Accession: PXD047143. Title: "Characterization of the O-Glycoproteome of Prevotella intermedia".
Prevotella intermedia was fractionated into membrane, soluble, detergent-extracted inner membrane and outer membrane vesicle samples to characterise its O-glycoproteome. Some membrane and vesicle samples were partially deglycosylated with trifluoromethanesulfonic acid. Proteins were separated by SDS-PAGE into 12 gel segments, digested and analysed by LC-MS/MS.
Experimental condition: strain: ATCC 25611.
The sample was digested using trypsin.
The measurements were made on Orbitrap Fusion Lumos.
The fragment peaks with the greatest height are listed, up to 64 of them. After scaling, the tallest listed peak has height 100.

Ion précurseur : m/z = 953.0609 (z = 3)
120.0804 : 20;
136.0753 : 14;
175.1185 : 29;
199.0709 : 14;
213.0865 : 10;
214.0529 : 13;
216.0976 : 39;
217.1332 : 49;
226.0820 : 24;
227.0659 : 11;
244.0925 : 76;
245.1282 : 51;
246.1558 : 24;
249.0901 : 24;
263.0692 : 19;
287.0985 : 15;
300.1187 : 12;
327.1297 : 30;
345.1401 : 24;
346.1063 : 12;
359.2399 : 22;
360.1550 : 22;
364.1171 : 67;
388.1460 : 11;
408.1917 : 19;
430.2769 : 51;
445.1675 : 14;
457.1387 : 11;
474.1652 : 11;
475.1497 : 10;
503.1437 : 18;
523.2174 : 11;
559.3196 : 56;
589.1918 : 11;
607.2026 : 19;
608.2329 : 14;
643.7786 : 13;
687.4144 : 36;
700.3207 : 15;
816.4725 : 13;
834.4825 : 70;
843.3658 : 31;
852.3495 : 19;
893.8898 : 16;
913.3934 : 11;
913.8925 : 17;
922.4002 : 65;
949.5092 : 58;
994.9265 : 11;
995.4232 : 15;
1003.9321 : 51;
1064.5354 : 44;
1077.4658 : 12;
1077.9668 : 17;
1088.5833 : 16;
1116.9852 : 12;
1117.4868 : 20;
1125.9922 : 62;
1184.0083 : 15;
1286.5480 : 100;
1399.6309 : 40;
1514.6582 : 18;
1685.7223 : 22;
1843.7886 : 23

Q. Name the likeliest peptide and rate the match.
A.
1. NETM(+15.99)DPFYGTGNDIC(+119.00)DDFKEALAR (90%)

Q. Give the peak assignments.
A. 175.12 = y1 +R; 246.16 = y2 +A; 359.24 = y3 +L; 430.28 = y4 +A; 559.32 = y5 +E; 687.41 = y6 +K; 834.48 = y7 +F; 949.51 = y8 +D; 1064.54 = y9 +D; 1286.55 = y10 +C(+119.00); 643.78 = y10++; 1399.63 = y11 +I; 700.32 = y11++; 1514.66 = y12 +D; 1685.72 = y14 +GN; 843.37 = y14++; 893.89 = y15++ +T; 1843.79 = y16 +G; 922.40 = y16++; 1003.93 = y17++ +Y; 1077.47 = y18++ +F; 1125.99 = y19++ +P; 244.09 = b2 +NE; 345.14 = b3 +T; 607.20 = b5 +M(+15.99)D; 816.47 = y7-H2O; 913.39 = y16-H2O++; 913.89 = y16-NH3++; 994.93 = y17-H2O++; 995.42 = y17-NH3++; 1116.99 = y19-H2O++; 1117.49 = y19-NH3++; 226.08 = b2-H2O; 227.07 = b2-NH3; 327.13 = b3-H2O; 474.17 = b4-H2O; 475.15 = b4-NH3; 589.19 = b5-H2O; 216.10 = a2; 213.09 = int. DP; 217.13 = int. PF-CO; 245.13 = int. PF; 249.09 = int. TM(+15.99); 263.07 = int. M(+15.99)D; 287.10 = int. GND; 346.11 = int. TM(+15.99)D-H2O; 360.16 = int. DPF; 364.12 = int. TM(+15.99)D; 388.15 = int. TGND; 408.19 = int. PFY; 523.22 = int. DPFY; 120.08 = immonium F; 136.08 = immonium Y; 1077.97 = y18++ 13C

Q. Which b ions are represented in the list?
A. b2, b3 and b5.

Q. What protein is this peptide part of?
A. Hemin-binding protein (CUC04_01960, A0A2G9IES4), residues 414 to 437 (not unique: other genes encoding it, 3).

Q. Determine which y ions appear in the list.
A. y1, y2, y3, y4, y5, y6, y7, y8, y9, y10, y11, y12, y14, y15, y16, y17, y18 and y19.